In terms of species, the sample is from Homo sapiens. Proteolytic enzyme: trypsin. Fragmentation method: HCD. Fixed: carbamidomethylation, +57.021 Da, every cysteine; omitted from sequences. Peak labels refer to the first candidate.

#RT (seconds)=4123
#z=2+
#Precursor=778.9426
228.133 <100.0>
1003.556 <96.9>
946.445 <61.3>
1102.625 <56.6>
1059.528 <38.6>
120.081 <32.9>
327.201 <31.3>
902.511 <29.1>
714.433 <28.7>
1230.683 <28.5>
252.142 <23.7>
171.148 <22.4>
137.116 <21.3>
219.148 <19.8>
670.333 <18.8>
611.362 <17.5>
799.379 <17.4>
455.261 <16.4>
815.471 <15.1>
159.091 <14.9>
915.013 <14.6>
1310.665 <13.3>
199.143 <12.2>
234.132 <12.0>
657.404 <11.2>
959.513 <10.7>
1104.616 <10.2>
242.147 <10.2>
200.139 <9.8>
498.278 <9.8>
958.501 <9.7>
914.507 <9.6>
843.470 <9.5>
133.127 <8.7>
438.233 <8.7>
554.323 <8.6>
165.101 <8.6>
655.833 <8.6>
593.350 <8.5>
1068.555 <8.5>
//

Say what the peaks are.
714.433 [y6], 815.471 [y7], 902.511 [y8], 1003.556 [y9], 1102.625 [y10], 1230.683 [y11], 228.133 [b2], 327.201 [b3], 455.261 [b4], 554.323 [b5], 438.233 [b4-NH3], 200.139 [a2]

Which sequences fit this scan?
LNVQVTSTPVIVMR (confident)